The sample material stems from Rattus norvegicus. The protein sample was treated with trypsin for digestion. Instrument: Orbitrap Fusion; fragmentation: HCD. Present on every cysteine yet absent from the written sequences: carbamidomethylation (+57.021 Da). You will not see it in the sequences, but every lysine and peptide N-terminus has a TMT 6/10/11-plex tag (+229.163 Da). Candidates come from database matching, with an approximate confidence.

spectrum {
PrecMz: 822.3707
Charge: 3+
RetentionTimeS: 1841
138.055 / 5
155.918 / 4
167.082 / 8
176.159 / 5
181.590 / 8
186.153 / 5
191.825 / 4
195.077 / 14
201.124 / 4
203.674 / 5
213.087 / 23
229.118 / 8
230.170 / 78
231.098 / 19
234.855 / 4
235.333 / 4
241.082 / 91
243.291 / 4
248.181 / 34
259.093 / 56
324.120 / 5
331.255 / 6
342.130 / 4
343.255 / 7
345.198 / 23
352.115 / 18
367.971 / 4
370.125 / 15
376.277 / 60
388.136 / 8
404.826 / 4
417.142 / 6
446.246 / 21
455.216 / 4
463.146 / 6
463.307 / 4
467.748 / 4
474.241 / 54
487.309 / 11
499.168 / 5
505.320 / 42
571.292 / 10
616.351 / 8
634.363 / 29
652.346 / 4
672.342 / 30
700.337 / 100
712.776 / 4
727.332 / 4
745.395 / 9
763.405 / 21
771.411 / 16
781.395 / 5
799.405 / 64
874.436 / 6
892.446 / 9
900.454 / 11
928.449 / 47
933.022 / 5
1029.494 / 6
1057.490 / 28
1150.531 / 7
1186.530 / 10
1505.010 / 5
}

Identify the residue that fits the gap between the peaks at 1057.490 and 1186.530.
The step is 129.040; glutamate (E) has residue mass 129.043 and matches it.

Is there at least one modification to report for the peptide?
No modification to report.

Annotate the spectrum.
- y1 +K, 376.277
- y2 +E, 505.320
- y3 +E, 634.363
- y4 +E, 763.405
- y5 +E, 892.446
- y7 +EE, 1150.531
- b1 +D, 345.198
- b2 +E, 474.241
- b3 +P, 571.292
- b4 +E, 700.337
- b5 +V, 799.405
- b6 +E, 928.449
- b7 +E, 1057.490
- b8 +E, 1186.530
- y2-H2O, 487.309
- y3-H2O, 616.351
- y4-H2O, 745.395
- y5-H2O, 874.436
- b5-H2O, 781.395
- a2, 446.246
- a4, 672.342
- a5, 771.411
- a6, 900.454
- a7, 1029.494
- int(EV-CO), 201.124
- int(EV), 229.118
- int(EE-CO), 231.098
- int(EE-H2O), 241.082
- int(EE), 259.093
- int(EEE-H2O), 370.125
- int(EEE), 388.136
- int(EPEV), 455.216
- whole tag, 230.170

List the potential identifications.
DEPEVEEEEEEEEEEK 0.99

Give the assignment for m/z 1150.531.
m/z 1150.531, ion y7, the last 7 residues (EEEEEEK), charge 1+.